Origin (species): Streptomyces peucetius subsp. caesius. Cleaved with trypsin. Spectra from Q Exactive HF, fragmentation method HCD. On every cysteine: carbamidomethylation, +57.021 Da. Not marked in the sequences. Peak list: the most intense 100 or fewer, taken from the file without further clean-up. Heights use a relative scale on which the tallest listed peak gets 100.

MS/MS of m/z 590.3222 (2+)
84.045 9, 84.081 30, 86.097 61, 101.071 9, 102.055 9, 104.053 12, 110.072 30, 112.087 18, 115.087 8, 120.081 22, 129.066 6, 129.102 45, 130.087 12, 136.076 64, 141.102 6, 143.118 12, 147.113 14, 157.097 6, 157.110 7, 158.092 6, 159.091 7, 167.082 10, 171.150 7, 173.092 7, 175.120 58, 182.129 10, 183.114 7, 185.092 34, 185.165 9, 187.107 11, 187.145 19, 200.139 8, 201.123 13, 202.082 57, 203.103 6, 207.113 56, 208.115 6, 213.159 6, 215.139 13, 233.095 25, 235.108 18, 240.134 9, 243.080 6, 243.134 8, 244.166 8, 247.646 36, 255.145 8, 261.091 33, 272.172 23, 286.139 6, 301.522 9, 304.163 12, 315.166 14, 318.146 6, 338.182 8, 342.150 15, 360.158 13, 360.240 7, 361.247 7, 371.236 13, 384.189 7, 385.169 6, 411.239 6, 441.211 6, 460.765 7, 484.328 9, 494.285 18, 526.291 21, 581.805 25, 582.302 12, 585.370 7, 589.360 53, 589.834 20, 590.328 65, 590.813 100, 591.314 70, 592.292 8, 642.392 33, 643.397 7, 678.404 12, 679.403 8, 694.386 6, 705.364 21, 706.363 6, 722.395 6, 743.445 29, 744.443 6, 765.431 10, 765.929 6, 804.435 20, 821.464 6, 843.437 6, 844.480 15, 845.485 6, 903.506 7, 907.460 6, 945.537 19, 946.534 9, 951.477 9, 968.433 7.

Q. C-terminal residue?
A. R, arginine.

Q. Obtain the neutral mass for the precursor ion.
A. Multiplying (m/z − 1.00728) by 2 gives a neutral mass of 1178.630 Da.

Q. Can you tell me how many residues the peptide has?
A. The peptide has 11 residues.

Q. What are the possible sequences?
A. AYTTTGTLVPR
Match confidence: 99%

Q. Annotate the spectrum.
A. 175.120 = y1 +R; 272.172 = y2 +P; 371.236 = y3 +V; 484.328 = y4 +L; 585.370 = y5 +T; 642.392 = y6 +G; 743.445 = y7 +T; 844.480 = y8 +T; 945.537 = y9 +T; 235.108 = b2 +AY; 157.110 = y1-H2O; 158.092 = y1-NH3; 255.145 = y2-NH3; 318.146 = b3-H2O; 207.113 = a2; 581.805 = precursor-NH3^2; 86.097 = immonium L/I; 112.087 = immonium R-NH3; 136.076 = immonium Y; 208.115 = a2 13C; 582.302 = precursor-NH3^2 13C; 643.397 = y6 13C; 744.443 = y7 13C; 845.485 = y8 13C; 946.534 = y9 13C

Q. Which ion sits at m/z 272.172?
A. mz=272.172; ion=y2; description=the last 2 residues (PR), charge 1+

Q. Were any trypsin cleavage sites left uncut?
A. None present.

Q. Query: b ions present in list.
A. b2.

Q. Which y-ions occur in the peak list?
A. y1, y2, y3, y4, y5, y6, y7, y8 and y9.